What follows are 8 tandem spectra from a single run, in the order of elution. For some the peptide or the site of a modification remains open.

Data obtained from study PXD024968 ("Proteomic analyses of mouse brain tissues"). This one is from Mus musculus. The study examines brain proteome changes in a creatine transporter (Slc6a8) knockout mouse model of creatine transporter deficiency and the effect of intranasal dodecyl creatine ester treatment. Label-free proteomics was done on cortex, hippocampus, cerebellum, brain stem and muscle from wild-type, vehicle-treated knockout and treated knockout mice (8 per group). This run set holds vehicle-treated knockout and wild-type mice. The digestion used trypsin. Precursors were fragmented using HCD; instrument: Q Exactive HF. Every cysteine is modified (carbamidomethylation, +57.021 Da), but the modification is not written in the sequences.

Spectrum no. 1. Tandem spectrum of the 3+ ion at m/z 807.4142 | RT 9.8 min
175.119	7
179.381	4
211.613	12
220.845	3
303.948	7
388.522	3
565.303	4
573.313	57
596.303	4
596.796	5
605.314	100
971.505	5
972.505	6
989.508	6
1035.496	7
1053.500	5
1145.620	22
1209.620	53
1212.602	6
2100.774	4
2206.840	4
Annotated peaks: 175.119 (y1+); 573.313 (y9++); 1145.620 (y9+)
Sequences that fit:
* LSQQ(deam)VTQFGREMEELRQAIR, probability 5%
* LSQQVTQFGREMEELRQ(deam)AIR, probability 5%
* LSQ(deam)QVTQFGREMEELRQAIR, probability 5%
* LSQQVTQ(deam)FGREMEELRQAIR, probability 5%

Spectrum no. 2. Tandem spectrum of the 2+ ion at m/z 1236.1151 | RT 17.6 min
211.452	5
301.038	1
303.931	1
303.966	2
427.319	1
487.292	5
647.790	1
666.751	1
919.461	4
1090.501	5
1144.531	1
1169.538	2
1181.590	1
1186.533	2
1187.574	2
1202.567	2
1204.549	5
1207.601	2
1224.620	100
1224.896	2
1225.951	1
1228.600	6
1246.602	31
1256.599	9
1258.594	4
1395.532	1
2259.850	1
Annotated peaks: none made
Sequences that fit: unknown

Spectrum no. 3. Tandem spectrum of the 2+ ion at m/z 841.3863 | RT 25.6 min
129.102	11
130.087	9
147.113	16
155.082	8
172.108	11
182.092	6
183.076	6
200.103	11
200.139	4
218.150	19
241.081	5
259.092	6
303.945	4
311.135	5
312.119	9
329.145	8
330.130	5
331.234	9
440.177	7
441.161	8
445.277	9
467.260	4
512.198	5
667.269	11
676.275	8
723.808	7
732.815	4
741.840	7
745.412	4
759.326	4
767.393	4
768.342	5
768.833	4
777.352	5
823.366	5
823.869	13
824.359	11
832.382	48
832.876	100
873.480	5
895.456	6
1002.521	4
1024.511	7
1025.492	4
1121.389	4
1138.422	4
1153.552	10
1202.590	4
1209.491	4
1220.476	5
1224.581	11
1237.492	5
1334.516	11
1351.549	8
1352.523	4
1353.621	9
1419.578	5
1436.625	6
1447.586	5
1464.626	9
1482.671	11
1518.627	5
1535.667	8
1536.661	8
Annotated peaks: 129.102 (y1-H2O+); 130.087 (y1-NH3+); 147.113 (y1+); 172.108 (a2+); 182.092 (b2-H2O+); 183.076 (b2-NH3+); 200.103 (b2+); 200.139 (y2-H2O+); 218.150 (y2+); 241.081 (EE-H2O internal); 259.092 (EE internal); 311.135 (b3-H2O+); 312.119 (b3-NH3+); 329.145 (b3+); 330.130 (AEE internal); 331.234 (y3+); 440.177 (b4-H2O+); 441.161 (b4-NH3+); 445.277 (y4+); 512.198 (b5-NH3+); 741.840 (y13++); 745.412 (y7+); 768.342 (y14-H2O++); 777.352 (y14++); 832.382 (precursor-H2O++); 832.876 (precursor-NH3++); 873.480 (y8+); 1002.521 (y9+); 1121.389 (b10-NH3+); 1138.422 (b10+); 1153.552 (y10+); 1209.491 (a11+); 1220.476 (b11-NH3+); 1224.581 (y11+); 1237.492 (b11+); 1334.516 (b12-NH3+); 1351.549 (b12+); 1353.621 (y12+); 1436.625 (a13+); 1447.586 (b13-NH3+); 1464.626 (b13+); 1482.671 (y13+); 1518.627 (b14-NH3+); 1535.667 (b14+); 1536.661 (y14-NH3+)
Sequences that fit:
* QAEEAEEQSNVNLAK with a sodium ion in place of a proton (+21.982 Da); the site is not settled, probability 90%

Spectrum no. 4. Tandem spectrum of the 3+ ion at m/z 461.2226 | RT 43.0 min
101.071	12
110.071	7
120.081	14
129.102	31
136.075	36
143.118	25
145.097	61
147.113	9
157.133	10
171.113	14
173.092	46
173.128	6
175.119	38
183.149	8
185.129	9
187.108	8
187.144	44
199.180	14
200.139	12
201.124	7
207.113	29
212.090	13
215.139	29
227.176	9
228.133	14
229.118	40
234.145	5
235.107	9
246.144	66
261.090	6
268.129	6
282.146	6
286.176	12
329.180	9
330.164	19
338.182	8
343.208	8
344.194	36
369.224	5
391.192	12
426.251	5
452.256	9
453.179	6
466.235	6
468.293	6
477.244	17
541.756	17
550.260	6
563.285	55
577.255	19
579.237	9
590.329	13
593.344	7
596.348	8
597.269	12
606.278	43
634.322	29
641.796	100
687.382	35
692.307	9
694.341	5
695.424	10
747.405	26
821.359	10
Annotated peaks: 101.071 (immonium Q); 143.118 (a2+); 171.113 (b2+); 175.119 (y1+); 282.146 (b3-H2O+); 391.192 (y3+); 541.756 (y9++); 577.255 (y5+); 579.237 (b5+); 597.269 (y10-H2O++); 606.278 (y10++); 641.796 (y11++)
Sequences that fit:
* VAEQELLDASER and a sodium ion in place of a proton (+21.982 Da), position not fixed by the fragments, probability 90%

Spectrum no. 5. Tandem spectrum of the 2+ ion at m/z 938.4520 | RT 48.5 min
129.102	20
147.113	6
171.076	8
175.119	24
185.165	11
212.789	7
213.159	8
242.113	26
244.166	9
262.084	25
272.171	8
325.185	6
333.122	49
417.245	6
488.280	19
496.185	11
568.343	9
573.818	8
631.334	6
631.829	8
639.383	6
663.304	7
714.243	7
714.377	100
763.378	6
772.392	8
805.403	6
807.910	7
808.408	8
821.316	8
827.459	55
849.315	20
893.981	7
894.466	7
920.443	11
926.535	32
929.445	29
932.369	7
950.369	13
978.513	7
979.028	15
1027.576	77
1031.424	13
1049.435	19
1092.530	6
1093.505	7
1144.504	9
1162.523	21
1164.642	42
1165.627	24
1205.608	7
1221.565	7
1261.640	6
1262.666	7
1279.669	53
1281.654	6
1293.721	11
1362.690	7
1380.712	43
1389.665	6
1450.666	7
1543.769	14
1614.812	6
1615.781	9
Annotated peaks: 175.119 (y1+); 185.165 (VL-CO internal); 213.159 (VL internal); 262.084 (b2+); 333.122 (b3+); 417.245 (y3+); 488.280 (y4+); 496.185 (b4+); 573.818 (y10-H2O++); 631.334 (y11-H2O++); 631.829 (y11-NH3++); 714.377 (y6+); 763.378 (y13-H2O++); 772.392 (y13++); 807.910 (y14++); 808.408 (y14++ iso1); 827.459 (y7+); 849.315 (b7+); 926.535 (y8+); 929.445 (precursor-H2O++); 932.369 (b8-H2O+); 950.369 (b8+); 1027.576 (y9+); 1031.424 (b9-H2O+); 1049.435 (b9+); 1144.504 (b10-H2O+); 1162.523 (b10+); 1164.642 (y10+); 1261.640 (y11-H2O+); 1279.669 (y11+); 1362.690 (y12-H2O+); 1380.712 (y12+); 1543.769 (y13+); 1614.812 (y14+)
Sequences that fit:
* TCAYTN(deam)HTVLPEALER, probability 98%
Elemental formula: C80H126N22O28S; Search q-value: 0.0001

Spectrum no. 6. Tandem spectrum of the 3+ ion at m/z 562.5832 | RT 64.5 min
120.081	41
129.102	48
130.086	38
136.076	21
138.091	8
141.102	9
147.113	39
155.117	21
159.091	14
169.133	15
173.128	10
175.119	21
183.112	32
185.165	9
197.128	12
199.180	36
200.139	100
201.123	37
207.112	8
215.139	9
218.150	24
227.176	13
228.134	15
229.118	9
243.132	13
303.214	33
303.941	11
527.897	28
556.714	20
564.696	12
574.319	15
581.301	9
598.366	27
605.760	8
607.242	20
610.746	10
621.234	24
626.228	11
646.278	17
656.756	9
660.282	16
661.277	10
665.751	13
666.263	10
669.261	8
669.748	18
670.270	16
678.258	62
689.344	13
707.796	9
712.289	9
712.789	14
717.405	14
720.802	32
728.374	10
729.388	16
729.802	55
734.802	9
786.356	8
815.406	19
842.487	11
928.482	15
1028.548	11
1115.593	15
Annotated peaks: 129.102 (y1-H2O+); 130.086 (y1-NH3+); 147.113 (y1+); 200.139 (a2+); 201.123 (y2-NH3+); 218.150 (y2+); 228.134 (b2+); 574.319 (y5+); 689.344 (y6+); 720.802 (y13-H2O++); 729.802 (y13++); 786.356 (y14++)
Sequences that fit:
* NLTEEMAGLDENIAK plus a calcium ion in place of two protons (+37.947 Da), site not determined, probability 40%

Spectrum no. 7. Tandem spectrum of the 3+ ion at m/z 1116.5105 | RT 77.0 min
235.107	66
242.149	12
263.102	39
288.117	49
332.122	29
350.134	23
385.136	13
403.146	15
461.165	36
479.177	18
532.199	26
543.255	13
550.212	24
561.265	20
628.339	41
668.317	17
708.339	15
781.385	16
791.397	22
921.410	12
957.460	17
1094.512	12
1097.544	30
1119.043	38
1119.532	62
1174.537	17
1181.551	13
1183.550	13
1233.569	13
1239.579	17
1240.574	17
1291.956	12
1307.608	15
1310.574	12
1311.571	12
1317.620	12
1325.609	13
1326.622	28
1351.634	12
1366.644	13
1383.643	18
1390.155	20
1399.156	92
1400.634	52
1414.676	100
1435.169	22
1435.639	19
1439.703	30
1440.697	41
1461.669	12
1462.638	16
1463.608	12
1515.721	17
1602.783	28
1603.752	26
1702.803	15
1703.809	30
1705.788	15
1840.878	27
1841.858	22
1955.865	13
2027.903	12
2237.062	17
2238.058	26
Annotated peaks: 235.107 (a2+); 242.149 (QL internal); 263.102 (b2+); 288.117 (SEA internal); 332.122 (b3-H2O+); 350.134 (b3+); 461.165 (b4-H2O+); 479.177 (b4+); 532.199 (b5-H2O+); 550.212 (b5+); 668.317 (y5+); 1097.544 (y9+); 1119.043 (y20++); 1174.537 (y21-H2O++); 1183.550 (y21++); 1307.608 (y23++); 1317.620 (y11+); 1414.676 (y12+); 1435.169 (y26++); 1515.721 (y13+); 1703.809 (y15+); 1840.878 (y16+); 1955.865 (y17+); 2237.062 (y20+); 2238.058 (y20+ iso1)
Sequences that fit:
* DFSEAPSFTQ(deam)PLADHTSTPGYSTQLFCSVR, probability 55%
* DFSEAPSFTQPLADHTSTPGYSTQLFCSVR isolated at M+1, probability 20%
The 1 Da shift has two readings: isotope or deamidation.

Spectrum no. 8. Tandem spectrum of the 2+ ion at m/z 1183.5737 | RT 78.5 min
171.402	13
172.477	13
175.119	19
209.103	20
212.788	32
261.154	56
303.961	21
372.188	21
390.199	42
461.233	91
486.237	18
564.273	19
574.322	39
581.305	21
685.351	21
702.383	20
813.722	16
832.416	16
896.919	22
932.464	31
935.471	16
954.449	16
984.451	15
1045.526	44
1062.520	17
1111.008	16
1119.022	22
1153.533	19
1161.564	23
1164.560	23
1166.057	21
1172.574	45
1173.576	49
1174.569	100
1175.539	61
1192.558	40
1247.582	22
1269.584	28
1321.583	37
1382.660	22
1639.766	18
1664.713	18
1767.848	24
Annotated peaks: 261.154 (y3+); 372.188 (b3+); 390.199 (y4+); 461.233 (y5+); 486.237 (b4+); 574.322 (y6+); 581.305 (b5-H2O+); 685.351 (y7-NH3+); 702.383 (y7+); 896.919 (b15++); 932.464 (y9+); 1164.560 (y11-H2O+); 1174.569 (precursor-H2O++); 1269.584 (y12+); 1321.583 (b11+); 1382.660 (y13+); 1639.766 (y15+); 1767.848 (y16+)
Sequences that fit:
* ENKNLQQEISDLTEQIAEGGK + a sodium ion in place of a proton (+21.982 Da) (site open), probability 90%